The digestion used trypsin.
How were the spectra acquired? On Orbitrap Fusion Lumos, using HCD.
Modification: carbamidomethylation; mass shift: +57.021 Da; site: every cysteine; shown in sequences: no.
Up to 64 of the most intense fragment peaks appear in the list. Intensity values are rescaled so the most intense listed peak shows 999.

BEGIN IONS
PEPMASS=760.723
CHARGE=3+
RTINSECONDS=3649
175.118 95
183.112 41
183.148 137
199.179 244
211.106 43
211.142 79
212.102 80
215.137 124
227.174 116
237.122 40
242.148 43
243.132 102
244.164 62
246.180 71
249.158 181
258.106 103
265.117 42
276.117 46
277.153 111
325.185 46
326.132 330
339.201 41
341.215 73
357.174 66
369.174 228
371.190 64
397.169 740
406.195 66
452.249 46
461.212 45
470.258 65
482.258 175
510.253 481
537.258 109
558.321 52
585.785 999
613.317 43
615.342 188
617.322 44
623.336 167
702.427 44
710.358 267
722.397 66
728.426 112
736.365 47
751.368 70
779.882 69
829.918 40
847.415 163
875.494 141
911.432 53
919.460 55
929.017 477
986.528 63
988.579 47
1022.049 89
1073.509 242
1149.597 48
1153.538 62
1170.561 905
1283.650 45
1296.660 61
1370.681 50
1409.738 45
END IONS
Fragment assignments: y1 +R 175.118, y5 710.358, y6 +H 847.415, y8 +PE 1073.509, y8++ 537.258, y9 +P 1170.561, y9++ 585.785, y10 +L 1283.650, y11 +S 1370.681, y12++ +T 736.365, y13++ +S 779.882, b2 +(pyro)-QV 211.106, b3 +D 326.132, b4 +A 397.169, b5 +I 510.253, b6 +I 623.336, b7 +V 722.397, y9-NH3 1153.538, a2 183.112, a4 369.174, a5 482.258, int. LP-CO 183.148, int. II-CO 199.179, int. LP 211.142, int. II 227.174, int. STS-H2O 258.106, int. STS 276.117, int. PPEH 461.212
Putative peptide: (pyro)-QVDAIIVSTSLPPEHPFYQR
Posterior probability: 99%
Elemental formula: C105H158N26O31
Calculated mass: 2279.1586 Da
Share of listed intensity explained: 67%
Cleavages seen: 14 of 19
Precursor neutral mass: 2279.147 Da
Residues whose order the peaks leave open: Q1-V2, P13-E14, P16-Q19